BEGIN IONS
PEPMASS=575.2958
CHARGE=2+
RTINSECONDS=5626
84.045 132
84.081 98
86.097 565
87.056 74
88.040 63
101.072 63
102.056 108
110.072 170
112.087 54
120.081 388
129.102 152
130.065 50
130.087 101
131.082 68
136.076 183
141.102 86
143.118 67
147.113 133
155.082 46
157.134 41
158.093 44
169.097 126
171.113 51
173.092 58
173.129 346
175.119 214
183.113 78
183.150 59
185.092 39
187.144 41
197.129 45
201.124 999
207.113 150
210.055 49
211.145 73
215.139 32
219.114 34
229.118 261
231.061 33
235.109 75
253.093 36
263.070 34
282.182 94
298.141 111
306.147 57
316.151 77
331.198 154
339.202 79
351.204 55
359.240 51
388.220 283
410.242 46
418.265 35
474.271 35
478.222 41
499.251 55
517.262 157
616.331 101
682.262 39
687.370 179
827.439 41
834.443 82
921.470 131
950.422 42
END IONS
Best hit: DLSFAVEGPSK
Confidence: 99%
Mass error: +4.9 ppm | Share of listed intensity explained: 65% | Protein match: Calponin-homology (CH) domain-containing protein (fln-1, U4PBJ9) | Observed mass: 1148.577 Da | Order not shown by the fragments: D1-L2, P9-S10
Explained peaks: 147.113 (y1); 331.198 (y3); 388.220 (y4); 517.262 (y5); 616.331 (y6); 687.370 (y7); 834.443 (y8); 921.470 (y9); 229.118 (b2); 316.151 (b3); 129.102 (y1-H2O); 130.087 (y1-NH3); 499.251 (y5-H2O); 298.141 (b3-H2O); 88.040 (a1); 201.124 (a2); 143.118 (internal AV-CO); 155.082 (internal GP); 171.113 (internal AV); 185.092 (internal PS); 207.113 (internal SF-CO); 219.114 (internal FA); 235.109 (internal SF); 306.147 (internal SFA); 84.045 (immonium E-H2O); 84.081 (immonium K-NH3); 86.097 (immonium L/I); 102.056 (immonium E); 120.081 (immonium F)

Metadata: Species in the dataset: Caenorhabditis elegans and Homo sapiens. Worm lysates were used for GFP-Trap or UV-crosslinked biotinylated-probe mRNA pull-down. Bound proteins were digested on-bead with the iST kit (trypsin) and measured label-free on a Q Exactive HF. The sample was digested using trypsin. The mass spectrometer used was Q Exactive HF, with HCD as the fragmentation method.